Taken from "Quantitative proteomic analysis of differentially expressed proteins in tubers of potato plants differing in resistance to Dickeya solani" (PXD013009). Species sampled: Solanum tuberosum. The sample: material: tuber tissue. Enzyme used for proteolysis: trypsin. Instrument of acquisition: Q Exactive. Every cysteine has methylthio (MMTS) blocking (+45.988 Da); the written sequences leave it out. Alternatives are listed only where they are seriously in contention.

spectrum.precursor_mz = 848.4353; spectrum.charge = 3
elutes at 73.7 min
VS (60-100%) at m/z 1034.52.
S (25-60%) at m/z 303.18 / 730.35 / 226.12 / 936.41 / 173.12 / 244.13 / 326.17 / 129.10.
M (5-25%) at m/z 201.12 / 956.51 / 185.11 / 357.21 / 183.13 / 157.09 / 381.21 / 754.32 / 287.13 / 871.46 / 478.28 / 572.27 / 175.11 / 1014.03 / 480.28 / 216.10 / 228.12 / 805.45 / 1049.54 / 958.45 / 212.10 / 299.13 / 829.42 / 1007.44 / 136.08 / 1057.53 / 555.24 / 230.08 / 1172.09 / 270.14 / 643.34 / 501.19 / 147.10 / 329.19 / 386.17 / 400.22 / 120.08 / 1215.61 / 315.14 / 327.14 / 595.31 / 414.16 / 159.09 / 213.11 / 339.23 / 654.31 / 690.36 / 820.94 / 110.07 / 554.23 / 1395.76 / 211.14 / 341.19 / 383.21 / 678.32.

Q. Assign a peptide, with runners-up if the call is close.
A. ISSGTADGLTTGSPIKVEVPNTDQR (confidence 0.99)

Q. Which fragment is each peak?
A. y2 303.18 | y6 730.35 | int. EVP 326.17 | y18++ 956.51 | int. KVE 357.21 | y16++ 871.46 | y19++ 1014.03 | y20++ 1049.54 | y8 958.45 | y7 829.42 | y9 1057.53 | y23++ 1172.09 | y24++ 1215.61 | y15++ 820.94 | y12 1395.76

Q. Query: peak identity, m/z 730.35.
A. The peak at m/z 730.35 comes from y6, that is, the last 6 residues (PNTDQR), charge 1+.

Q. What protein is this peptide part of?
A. Chorismate synthase (KY290_021479, A0ABQ7V3Q5), residues 120 to 144; it is shared, with other genes numbering 3.

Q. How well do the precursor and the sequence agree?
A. The calculated value is m/z 848.4364, and the resulting error is -1.3 ppm.